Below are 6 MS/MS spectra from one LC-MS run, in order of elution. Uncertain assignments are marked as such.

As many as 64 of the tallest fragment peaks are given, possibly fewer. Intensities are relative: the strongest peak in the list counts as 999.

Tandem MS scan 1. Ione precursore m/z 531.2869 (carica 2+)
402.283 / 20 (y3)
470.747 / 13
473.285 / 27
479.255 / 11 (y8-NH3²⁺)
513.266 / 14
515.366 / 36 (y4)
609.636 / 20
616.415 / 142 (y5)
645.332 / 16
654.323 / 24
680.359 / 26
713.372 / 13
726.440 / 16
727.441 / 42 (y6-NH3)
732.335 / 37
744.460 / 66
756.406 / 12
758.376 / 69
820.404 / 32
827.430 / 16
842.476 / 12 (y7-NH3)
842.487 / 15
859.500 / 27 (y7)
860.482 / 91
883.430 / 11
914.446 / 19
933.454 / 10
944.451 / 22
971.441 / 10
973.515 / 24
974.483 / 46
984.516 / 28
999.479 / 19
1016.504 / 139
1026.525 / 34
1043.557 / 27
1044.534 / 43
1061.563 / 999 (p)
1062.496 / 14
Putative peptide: SN[Deamidated]DQTIVRK - 40%; SNDQTIVRK isolated at M+1 - 30%; SNDQ[Deamidated]TIVRK - 20%
Organism: Chryseobacterium nematophagum
Neutral mass: 1060.559 Da

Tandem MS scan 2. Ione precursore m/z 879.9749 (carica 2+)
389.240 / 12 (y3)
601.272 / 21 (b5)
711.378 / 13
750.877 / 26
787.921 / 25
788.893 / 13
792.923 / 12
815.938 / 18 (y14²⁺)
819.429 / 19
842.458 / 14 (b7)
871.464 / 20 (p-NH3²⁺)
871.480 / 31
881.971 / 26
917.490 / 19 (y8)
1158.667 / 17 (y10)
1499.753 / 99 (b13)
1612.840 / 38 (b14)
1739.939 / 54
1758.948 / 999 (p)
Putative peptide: KGHYDKIVSNVQ[Deamidated]EIK - 60%; KGHYDKIVSN[Deamidated]VQEIK - 25%; another sequence or form - 15%
Organism: Chryseobacterium nematophagum
Neutral mass: 1757.935 Da

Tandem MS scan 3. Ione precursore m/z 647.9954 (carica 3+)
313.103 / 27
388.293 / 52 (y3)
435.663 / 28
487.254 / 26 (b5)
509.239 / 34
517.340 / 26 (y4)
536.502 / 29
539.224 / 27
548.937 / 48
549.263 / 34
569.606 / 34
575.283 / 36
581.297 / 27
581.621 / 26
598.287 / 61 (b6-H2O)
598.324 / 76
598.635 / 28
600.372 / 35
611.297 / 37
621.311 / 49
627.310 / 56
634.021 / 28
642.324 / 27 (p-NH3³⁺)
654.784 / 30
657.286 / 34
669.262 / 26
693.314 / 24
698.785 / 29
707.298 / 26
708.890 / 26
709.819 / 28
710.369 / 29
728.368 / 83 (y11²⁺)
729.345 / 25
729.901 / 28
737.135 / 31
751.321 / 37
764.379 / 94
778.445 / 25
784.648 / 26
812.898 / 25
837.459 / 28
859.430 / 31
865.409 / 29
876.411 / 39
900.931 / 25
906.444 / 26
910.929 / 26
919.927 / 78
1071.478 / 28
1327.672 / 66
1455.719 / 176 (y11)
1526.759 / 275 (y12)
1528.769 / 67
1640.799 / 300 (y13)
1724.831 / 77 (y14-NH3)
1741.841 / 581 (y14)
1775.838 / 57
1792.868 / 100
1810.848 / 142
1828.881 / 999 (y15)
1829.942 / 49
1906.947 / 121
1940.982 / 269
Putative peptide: ISTNAEERYTEMQ[Deamidated]LKK - 80%; another sequence or form - 20%
Neutral mass: 1940.964 Da

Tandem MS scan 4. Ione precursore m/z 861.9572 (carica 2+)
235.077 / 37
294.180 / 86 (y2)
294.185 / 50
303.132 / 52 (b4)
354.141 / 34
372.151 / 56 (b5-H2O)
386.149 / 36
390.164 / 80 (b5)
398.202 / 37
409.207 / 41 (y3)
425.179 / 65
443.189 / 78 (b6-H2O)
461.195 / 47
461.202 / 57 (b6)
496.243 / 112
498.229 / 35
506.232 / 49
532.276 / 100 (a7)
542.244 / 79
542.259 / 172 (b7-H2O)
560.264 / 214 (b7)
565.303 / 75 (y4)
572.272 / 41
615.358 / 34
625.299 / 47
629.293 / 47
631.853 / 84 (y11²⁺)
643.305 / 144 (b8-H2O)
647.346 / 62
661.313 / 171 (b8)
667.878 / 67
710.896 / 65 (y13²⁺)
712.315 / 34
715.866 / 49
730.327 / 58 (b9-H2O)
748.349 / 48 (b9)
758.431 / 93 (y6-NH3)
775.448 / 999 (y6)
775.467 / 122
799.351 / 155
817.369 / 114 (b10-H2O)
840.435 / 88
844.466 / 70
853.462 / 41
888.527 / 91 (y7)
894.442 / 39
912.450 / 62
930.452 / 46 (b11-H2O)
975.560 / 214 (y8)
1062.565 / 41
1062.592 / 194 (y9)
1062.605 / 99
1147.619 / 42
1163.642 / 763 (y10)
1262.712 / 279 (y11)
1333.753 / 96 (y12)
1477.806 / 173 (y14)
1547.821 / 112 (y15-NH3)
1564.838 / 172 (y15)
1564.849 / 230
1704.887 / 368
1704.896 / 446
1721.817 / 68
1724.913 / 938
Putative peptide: GTSGSAVTSSIPLRDFK - 75%; another sequence or form - 25%
Neutral mass: 1721.900 Da

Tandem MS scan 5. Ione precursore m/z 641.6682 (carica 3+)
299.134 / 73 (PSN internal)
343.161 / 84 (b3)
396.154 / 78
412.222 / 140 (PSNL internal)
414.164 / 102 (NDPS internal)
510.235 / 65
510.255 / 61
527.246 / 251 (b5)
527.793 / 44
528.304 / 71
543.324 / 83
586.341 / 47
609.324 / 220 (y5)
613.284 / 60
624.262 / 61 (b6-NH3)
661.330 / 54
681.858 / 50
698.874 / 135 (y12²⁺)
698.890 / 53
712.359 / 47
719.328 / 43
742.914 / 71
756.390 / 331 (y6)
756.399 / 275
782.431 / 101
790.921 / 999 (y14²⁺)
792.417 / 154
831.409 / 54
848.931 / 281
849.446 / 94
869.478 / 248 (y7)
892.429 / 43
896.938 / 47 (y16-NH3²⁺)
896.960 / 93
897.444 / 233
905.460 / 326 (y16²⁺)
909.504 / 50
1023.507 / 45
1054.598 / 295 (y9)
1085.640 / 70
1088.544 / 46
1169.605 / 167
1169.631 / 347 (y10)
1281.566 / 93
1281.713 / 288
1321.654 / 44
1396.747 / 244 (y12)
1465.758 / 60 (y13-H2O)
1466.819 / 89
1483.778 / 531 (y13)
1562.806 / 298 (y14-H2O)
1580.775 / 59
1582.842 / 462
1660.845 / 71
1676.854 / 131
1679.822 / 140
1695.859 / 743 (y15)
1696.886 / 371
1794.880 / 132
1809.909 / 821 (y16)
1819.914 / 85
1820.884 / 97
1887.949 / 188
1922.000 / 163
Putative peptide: INDPSNLN[Deamidated]GKLFGYEIK - 95%; INDPSN[Deamidated]LNGKLFGYEIK - 5%
Modifications: deamidation on N8
Theoretical neutral mass: 1921.9785 Da
Precursor mass error: +2.2 ppm
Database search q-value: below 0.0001
Neutral mass: 1921.983 Da

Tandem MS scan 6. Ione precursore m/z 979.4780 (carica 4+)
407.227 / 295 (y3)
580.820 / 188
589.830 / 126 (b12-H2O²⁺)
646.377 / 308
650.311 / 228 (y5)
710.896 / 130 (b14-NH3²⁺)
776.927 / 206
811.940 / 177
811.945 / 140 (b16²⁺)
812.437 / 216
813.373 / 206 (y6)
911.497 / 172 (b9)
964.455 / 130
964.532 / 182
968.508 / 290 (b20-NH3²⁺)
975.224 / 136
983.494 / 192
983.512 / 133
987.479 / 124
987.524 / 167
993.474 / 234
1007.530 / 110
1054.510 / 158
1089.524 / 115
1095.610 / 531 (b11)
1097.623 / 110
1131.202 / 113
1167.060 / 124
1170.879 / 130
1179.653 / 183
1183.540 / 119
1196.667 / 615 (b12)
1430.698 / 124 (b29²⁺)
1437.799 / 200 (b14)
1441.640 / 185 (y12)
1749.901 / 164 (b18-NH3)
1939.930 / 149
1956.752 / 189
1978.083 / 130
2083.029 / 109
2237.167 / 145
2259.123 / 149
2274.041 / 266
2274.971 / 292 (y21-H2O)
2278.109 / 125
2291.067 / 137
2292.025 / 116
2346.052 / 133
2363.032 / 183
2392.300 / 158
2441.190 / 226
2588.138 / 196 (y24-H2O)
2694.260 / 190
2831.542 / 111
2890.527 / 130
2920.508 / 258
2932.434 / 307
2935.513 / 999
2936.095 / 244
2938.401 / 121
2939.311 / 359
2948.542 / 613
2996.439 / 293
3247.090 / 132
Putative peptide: GRPLTDIGTALTLQNAGSSVTFGTN[Deamidated]GNNTNQYNEPYK - 40%; GRPLTDIGTALTLQN[Deamidated]AGSSVTFGTNGNNTNQYNEPYK - 30%; GRPLTDIGTALTLQ[Deamidated]NAGSSVTFGTNGNNTNQYNEPYK - 5%; GRPLTDIGTALTLQNAGSSVTFGTNGNNTNQYNEPYK isolated at M+1 - 5%; another sequence or form - 20%
Organism: Chryseobacterium nematophagum
Neutral mass: 3913.883 Da

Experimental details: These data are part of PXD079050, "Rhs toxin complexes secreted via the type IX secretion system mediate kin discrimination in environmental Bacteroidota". Organism(s): Chryseobacterium nematophagum. Experimental condition: material: culture supernatant (secreted proteins); genotype: wild type; time: overnight culture; extract: TCA precipitation. Protease: trypsin. Recorded on timsTOF HT.